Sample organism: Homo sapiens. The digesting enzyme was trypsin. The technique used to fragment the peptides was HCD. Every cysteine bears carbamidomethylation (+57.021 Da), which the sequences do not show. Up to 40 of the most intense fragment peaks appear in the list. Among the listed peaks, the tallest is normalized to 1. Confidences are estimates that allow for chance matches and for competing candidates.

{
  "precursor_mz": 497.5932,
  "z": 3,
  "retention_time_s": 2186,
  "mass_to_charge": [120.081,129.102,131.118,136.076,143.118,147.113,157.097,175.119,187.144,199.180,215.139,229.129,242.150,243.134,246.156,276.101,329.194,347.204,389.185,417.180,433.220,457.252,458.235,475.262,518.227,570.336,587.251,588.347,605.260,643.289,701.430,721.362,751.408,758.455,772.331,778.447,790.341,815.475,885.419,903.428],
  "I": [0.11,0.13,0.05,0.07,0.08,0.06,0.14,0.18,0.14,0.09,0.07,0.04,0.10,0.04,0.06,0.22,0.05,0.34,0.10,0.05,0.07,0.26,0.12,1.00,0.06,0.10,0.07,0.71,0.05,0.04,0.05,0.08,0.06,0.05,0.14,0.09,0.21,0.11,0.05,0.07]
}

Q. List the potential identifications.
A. (carb)-TMLESAGGLIQTAR (99%)

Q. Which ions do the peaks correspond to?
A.
y1 175.119
LE-CO internal 215.139
y2-NH3 229.129
IQ internal 242.150
LE internal 243.134
y2 246.156
b2 276.101
y3-H2O 329.194
y3 347.204
b3 389.185
y4-H2O 457.252
y4-NH3 458.235
y4 475.262
b4 518.227
y5-H2O 570.336
b5-H2O 587.251
y5 588.347
b5 605.260
y6 701.430
y7 758.455
b8-H2O 772.331
b8 790.341
y8 815.475
b9-H2O 885.419
b9 903.428

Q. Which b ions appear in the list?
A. b2, b3, b4, b5, b8 and b9.

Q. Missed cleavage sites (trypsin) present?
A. Missed cleavages: none.